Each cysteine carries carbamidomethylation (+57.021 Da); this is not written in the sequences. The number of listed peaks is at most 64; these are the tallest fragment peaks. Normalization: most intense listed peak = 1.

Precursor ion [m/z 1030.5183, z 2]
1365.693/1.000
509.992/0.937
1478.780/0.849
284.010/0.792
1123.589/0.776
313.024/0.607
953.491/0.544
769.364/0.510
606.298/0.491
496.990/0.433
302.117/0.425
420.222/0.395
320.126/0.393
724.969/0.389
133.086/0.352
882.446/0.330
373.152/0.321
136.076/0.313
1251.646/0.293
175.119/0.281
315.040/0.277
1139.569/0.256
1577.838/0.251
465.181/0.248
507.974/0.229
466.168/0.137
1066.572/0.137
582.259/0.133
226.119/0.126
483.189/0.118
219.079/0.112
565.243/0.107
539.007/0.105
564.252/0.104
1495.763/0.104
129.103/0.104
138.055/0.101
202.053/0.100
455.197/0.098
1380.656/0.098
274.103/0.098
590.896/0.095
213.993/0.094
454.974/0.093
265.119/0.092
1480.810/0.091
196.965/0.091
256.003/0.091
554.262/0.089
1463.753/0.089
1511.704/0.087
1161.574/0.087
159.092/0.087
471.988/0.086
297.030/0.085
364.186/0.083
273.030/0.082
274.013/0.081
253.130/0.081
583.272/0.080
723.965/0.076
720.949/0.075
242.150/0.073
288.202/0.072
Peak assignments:
y1 175.119
y4 420.222
y5 606.298
y6 769.364
y7 882.446
y8 953.491
y9 1066.572
y10 1123.589
y11 1251.646
y12 1365.693
y13 1478.780
y14 1577.838
b2 219.079
b3 320.126
b4 483.189
b5 582.259
b3-H2O 302.117
b4-H2O 465.181
b5-H2O 564.252
b11-NH3 1161.574
a4 455.197
a5 554.262
internal GLA 242.150
internal TY 265.119
internal TYV 364.186
imm Y 136.076
imm W 159.092
Likeliest peptide: AM(+15.99)TYVINQGLALYWGTSR
Match probability: 0.99
Modifications: oxidation on M2
Formula: C93H142N24O27S
Monoisotopic mass: 2059.0197 Da
Mass error: +1.1 ppm
Intensity explained: 54%
Bonds covered: 14 of 17
From protein: Voltage-gated potassium channel subunit beta-3 (KCNAB3, O43448)
Position in protein: 213-230
Protein's organism: Homo sapiens
Neutral mass: 2059.022 Da
Residues the ladder does not order: A1-M2, G15-S17

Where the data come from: Sample species: Homo sapiens. The proteins had been digested by trypsin. Ions fragmented via HCD.